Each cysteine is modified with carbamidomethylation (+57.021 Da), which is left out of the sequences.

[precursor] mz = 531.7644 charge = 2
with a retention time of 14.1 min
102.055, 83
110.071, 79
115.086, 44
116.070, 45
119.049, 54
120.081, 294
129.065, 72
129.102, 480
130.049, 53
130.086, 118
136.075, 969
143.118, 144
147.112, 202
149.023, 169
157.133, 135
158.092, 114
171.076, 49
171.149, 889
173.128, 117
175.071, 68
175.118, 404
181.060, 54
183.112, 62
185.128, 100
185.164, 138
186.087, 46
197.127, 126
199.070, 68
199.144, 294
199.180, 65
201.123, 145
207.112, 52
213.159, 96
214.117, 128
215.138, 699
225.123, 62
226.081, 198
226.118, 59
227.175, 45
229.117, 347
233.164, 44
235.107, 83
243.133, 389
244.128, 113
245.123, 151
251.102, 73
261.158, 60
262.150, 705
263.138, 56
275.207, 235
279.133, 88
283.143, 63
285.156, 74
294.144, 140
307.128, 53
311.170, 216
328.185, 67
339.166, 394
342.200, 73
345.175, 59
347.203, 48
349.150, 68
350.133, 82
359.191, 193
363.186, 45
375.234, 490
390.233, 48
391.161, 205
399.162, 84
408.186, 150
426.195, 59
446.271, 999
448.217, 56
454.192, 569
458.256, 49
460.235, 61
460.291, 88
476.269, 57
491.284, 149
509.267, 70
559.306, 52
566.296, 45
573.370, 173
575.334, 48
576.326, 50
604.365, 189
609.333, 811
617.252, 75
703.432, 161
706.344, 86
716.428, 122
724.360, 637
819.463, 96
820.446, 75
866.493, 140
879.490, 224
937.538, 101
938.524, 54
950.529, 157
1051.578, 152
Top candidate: [Gln->pyro-Glu]-QNLDYAISR
P(correct): 0.99
Other contenders: none found
Modified residues: cyclisation to pyroglutamate on the N-terminus | Formula: C46H71N13O16 | Calculated mass: 1061.5142 Da | Bonds covered: 7 of 8 | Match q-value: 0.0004 | Source protein: Protein pirA (pirA, Q6UK63) | Species: Dictyostelium discoideum | Neutral mass: 1061.514 Da | Residues the ladder does not order: Q1-N2
Annotation:
m/z 446.271: y4
m/z 136.075: Y immonium
m/z 609.333: y5
m/z 262.150: y2
m/z 724.360: y6
m/z 454.192: b4
m/z 375.234: y3
m/z 175.118: y1
m/z 339.166: b3
m/z 311.170: a3
m/z 226.081: b2
m/z 245.123: y2-17
m/z 158.092: y1-17
m/z 706.344: y6-18
m/z 350.133: internal DYA
m/z 617.252: b5
m/z 426.195: a4
Apparently also in the isolation window: VVEIVNAYVLTDKK (3+), giving y1 147.112, b2 199.144, y2 275.207, b3 328.185, y3 390.233, y4 491.284, y5 604.365, y6 703.432, y7 866.493, y8 937.538, y9 1051.578

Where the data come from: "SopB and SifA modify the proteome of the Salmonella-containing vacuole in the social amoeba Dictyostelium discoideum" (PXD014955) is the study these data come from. Species listed for the study: Dictyostelium discoideum and Salmonella enterica subsp. enterica serovar Typhimurium str. 14028S. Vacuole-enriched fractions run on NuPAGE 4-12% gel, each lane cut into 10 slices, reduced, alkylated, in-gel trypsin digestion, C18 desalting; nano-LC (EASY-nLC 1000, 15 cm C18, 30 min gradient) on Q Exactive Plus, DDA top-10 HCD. Cleavage enzyme: trypsin. Fragmentation mode: HCD.